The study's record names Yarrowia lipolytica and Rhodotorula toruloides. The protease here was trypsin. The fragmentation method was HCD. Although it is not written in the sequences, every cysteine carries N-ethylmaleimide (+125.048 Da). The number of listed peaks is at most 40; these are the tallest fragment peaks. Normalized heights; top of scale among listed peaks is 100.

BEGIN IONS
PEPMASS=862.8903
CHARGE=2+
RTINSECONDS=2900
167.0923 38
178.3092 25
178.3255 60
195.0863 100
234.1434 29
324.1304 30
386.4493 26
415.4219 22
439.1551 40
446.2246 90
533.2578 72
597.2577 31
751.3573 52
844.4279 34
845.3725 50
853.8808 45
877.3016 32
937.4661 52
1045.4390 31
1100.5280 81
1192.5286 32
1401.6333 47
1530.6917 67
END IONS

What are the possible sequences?
GHEDSVYSVAFSPDSK 99%

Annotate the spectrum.
167.09 [a2], 195.09 [b2], 234.14 [y2], 324.13 [b3], 439.16 [b4], 446.22 [y4], 533.26 [y5], 751.36 [y7], 853.88 [p-18^2], 937.47 [y9], 1045.44 [b10], 1100.53 [y10], 1192.53 [b11], 1401.63 [y13], 1530.69 [y14]

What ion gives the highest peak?
Assignment for m/z 195.0863: b2, i.e. the first 2 residues (GH), charge 1+.

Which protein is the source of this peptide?
RHTO0S13e05424g1_1 (RHTO0S_13e05424g, A0A061BJC0, Rhodotorula toruloides), residues 541 to 556; number of other genes with the same peptide: 3.

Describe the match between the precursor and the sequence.
By calculation the m/z is 862.8917, which means an error of -1.7 ppm.

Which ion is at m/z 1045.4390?
You are looking at b10 at m/z 1045.4390, which corresponds to the first 10 residues (GHEDSVYSVA), charge 1+.